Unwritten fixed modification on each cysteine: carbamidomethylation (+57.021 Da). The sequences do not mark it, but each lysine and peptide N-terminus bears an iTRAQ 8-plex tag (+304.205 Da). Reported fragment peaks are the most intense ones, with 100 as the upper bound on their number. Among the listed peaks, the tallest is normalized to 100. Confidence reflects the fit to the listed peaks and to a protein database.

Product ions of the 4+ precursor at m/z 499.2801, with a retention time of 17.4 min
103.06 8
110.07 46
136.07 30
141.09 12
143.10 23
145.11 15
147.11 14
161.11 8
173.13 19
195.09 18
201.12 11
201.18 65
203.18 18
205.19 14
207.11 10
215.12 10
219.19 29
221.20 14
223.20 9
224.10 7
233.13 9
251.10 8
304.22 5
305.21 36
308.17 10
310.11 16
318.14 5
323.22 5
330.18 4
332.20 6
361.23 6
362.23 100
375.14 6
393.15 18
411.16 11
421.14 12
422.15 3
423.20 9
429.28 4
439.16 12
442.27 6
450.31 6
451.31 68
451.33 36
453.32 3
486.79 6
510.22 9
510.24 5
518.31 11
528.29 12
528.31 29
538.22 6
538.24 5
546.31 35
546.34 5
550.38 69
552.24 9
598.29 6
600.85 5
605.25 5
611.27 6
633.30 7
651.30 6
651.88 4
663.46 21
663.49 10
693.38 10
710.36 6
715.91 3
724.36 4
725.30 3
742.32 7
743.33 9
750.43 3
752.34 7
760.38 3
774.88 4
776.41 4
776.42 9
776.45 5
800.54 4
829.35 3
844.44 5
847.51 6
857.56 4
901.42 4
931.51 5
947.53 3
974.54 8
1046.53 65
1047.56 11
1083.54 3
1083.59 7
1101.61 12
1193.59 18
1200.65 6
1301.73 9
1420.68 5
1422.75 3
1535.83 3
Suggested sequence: GPSFTVEDGHLVK (prob. 0.99)
Mods: only the fixed ones; Monoisotopic mass: 1993.1094 Da; Precursor error: -9.1 ppm; Intensity explained: 38%; Neutral mass: 1993.091 Da
Marked peaks: 110.07 immonium H; 305.21 intact tag; 308.17 internal-GHL; 310.11 internal-DGH; 362.23 b1; 429.28 y5++; 439.16 internal-EDGH; 451.33 y1; 486.79 y6++; 518.31 a3; 528.31 b3-H2O; 546.31 b3; 550.38 y2; 600.85 y8++; 663.46 y3; 693.38 b4; 715.91 y10-H2O++; 776.42 b5-H2O; 800.54 y4; 857.56 y5; 1083.59 y7-H2O; 1101.61 y7; 1200.65 y8; 1301.73 y9; 1535.83 y11

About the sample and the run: The analysed material came from Arachis hypogaea. Peptides were produced with trypsin as the protease. Instrument: TripleTOF 5600.